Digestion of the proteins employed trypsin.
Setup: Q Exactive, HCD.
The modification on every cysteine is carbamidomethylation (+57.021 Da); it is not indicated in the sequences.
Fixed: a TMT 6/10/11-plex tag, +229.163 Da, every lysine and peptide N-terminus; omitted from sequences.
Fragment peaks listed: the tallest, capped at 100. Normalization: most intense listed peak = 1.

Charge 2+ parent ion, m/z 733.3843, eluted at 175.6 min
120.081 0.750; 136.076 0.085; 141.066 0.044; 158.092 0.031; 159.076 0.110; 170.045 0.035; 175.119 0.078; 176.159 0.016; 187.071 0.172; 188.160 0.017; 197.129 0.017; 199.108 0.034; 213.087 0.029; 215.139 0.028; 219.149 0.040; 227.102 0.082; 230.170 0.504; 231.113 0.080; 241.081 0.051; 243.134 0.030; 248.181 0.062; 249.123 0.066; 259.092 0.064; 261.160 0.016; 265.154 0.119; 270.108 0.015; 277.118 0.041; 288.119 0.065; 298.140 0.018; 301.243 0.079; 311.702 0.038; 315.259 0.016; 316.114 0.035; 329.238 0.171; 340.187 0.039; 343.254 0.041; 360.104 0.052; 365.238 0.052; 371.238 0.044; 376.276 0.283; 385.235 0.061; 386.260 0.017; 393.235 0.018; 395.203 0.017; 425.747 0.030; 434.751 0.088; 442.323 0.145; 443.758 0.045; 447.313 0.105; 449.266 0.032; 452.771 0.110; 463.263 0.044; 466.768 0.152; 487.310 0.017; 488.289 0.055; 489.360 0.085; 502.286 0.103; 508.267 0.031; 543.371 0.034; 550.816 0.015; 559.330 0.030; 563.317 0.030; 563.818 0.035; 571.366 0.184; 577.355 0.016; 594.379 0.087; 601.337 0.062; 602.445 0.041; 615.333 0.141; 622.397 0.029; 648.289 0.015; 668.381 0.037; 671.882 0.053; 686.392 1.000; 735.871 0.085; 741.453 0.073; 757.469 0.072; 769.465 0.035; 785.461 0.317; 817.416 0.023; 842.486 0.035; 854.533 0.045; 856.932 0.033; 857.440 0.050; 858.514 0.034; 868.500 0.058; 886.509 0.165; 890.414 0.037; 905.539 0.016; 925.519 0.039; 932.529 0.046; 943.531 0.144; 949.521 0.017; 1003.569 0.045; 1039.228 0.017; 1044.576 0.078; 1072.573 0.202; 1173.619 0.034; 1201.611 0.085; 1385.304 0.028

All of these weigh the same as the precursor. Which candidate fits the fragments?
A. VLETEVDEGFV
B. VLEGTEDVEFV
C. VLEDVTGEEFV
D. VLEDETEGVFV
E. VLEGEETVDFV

C
Matched ions (b and y): 5 for A, 6 for B, 10 for C, 6 for D and 5 for E.

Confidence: 99%
Explained peaks: Imm-F = 120.081; internal-TG-18 = 141.066; internal-TG = 159.076; internal-GE = 187.071; internal-LE-28 = 215.139; tag ion = 230.170; internal-EE-18 = 241.081; internal-LE = 243.134; internal-EF-28 = 249.123; internal-EE = 259.092; y2 = 265.154; internal-TGE-18 = 270.108; internal-EF = 277.118; internal-TGE = 288.119; a1 = 301.243; internal-GEE = 316.114; b1 = 329.238; b2 = 442.323; a3 = 543.371; b3 = 571.366; b4-18 = 668.381; b4 = 686.392; a5 = 757.469; b5 = 785.461; a6 = 858.514; b6-18 = 868.500; b6 = 886.509; b7-18 = 925.519; b7 = 943.531; a8 = 1044.576; b8 = 1072.573; a9 = 1173.619; b9 = 1201.611